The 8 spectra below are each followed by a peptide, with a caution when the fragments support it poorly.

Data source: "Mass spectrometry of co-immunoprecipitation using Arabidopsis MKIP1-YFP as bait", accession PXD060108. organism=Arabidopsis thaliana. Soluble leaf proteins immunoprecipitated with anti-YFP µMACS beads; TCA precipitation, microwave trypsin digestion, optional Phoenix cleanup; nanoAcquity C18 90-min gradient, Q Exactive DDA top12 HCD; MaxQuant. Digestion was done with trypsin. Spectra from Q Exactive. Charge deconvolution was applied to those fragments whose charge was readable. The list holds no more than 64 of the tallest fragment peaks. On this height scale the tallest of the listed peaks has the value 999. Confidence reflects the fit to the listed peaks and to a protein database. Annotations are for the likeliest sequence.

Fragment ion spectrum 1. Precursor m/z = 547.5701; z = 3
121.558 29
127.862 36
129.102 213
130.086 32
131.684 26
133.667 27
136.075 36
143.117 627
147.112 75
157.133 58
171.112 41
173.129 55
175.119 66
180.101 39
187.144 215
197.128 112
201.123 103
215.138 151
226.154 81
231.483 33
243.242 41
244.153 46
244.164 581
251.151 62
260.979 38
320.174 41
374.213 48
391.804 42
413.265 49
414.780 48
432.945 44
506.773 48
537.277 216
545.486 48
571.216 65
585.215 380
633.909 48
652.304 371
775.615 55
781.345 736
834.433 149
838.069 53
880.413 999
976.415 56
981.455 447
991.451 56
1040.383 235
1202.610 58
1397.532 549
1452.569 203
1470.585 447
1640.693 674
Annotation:
precursor 1640.69
a2 143.12
y2 244.16
b13 1397.53
y13 1470.59
b10 1040.38
y1-H2O 129.10
y13-H2O 1452.57
y2-H2O 226.15
y1 147.11
b2 171.11
y1-NH3 130.09
Proposed sequence: GIDTSVQGEDEVEPK with a calcium ion in place of two protons (+37.947 Da) (unlocalised) (very low, 25%)

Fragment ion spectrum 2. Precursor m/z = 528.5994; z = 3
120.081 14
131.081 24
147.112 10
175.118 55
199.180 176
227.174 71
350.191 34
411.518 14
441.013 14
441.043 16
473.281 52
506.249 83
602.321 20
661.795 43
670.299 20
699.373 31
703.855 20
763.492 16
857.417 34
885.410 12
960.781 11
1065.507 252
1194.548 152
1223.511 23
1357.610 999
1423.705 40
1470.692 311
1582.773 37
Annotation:
y12 1357.61
y13 1470.69
a2 199.18
y11 1194.55
b2 227.17
y1 175.12
y4 473.28
y6^2+ 350.19
a8 857.42
y6 699.37
y12-H2O^2+ 670.30
y5 602.32
b8 885.41
Proposed sequence: ILYEMGGVPENIAR + a sodium ion in place of a proton (+21.982 Da) (site open) (fairly high, 90%)

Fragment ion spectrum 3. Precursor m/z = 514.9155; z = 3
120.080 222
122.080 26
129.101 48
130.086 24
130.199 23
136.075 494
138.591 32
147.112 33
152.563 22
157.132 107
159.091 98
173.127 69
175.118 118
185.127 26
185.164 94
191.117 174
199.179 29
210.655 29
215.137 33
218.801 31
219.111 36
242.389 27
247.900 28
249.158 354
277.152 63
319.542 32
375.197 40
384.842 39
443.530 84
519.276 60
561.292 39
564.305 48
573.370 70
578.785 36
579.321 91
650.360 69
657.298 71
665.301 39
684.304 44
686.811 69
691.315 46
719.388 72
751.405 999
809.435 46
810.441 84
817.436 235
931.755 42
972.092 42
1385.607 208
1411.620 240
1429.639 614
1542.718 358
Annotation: no ion series assigned
Proposed sequence: none found

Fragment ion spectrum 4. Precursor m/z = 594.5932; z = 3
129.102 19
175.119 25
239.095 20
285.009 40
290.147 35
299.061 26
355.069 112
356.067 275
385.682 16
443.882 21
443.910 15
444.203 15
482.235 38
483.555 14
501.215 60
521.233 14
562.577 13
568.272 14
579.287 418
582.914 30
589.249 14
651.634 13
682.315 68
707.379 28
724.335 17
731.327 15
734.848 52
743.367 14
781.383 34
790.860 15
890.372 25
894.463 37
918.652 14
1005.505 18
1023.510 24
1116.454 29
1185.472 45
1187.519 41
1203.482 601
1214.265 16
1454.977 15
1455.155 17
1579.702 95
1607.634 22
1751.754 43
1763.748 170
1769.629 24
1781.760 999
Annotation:
precursor 1781.76
b10 1203.48
y5 579.29
y13 1579.70
b10-H2O 1185.47
y4 482.24
y5^2+ 290.15
y6 707.38
y1 175.12
Proposed sequence: SDDQVESYIKPSYGR with a calcium ion in place of two protons (+37.947 Da) (unlocalised) (low, 40%)

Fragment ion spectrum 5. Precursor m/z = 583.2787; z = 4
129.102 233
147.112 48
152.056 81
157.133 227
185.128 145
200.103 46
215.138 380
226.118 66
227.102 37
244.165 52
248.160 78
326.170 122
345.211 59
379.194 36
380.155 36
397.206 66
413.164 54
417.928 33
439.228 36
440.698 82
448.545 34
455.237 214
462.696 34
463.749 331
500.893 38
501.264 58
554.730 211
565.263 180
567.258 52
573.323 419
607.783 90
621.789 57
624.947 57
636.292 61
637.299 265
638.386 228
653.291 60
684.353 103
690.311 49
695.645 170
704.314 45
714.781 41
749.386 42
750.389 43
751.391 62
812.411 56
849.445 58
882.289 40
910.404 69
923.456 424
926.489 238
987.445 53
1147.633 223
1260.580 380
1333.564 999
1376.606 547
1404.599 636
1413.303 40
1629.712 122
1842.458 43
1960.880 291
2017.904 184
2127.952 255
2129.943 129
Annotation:
b15 1333.56
b16 1404.60
a16 1376.61
y5 573.32
y8^2+ 463.75
y20 1960.88
y22-H2O 2127.95
y8 926.49
y1-H2O 129.10
a2 157.13
y8-NH3^2+ 455.24
y21 2017.90
b2 185.13
int. PEV 326.17
b18 1629.71
y6-NH3 684.35
y2 248.16
int. PQ 226.12
y7-NH3 812.41
y1 147.11
int. AQ 200.10
int. PE 227.10
Proposed sequence: LAQGPGGGETTTPAGAPQQPEVTK and a calcium ion in place of two protons (+37.947 Da), position not fixed by the fragments (low, 40%)

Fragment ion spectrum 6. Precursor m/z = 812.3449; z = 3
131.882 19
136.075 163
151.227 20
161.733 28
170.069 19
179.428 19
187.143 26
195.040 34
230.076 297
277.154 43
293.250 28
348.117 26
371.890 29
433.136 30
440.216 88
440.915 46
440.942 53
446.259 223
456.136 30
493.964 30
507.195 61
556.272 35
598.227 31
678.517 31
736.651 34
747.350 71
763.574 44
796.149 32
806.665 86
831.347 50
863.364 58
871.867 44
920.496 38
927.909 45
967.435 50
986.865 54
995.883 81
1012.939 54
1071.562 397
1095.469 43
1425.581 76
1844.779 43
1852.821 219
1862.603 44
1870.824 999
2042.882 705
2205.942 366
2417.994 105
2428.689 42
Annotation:
y17 1870.82
y19 2042.88
y20 2205.94
b2 230.08
y4 446.26
y17-H2O 1852.82
imm Y 136.08
precursor-NH3^3+ 806.67
y7 747.35
y19-H2O^2+ 1012.94
y9 967.44
b4-NH3 433.14
Proposed sequence: DNYGDPEVIIAENGYGEDLGEK, carrying a calcium ion in place of two protons (+37.947 Da) at an undetermined site (low, 40%)

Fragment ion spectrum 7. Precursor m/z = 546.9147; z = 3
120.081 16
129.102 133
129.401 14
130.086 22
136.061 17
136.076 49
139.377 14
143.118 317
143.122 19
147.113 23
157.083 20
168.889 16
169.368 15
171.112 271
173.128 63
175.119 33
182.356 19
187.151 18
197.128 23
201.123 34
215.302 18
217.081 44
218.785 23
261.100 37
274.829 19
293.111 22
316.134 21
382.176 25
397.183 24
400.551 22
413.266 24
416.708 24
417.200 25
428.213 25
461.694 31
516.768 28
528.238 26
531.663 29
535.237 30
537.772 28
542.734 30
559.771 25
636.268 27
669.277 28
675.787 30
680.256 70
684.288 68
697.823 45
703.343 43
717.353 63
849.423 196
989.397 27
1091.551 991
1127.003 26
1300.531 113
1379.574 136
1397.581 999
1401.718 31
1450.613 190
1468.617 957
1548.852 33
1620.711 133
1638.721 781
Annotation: no ion series assigned
Proposed sequence: no peptide assigned

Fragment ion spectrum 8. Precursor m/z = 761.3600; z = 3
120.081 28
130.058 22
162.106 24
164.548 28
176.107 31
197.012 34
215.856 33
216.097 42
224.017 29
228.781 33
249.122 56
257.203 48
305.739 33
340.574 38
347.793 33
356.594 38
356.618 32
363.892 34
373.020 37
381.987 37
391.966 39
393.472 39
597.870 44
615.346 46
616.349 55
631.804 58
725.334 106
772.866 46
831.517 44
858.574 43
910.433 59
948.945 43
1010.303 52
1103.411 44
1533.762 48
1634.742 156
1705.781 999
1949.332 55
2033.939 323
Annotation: no ion series assigned
Proposed sequence: unknown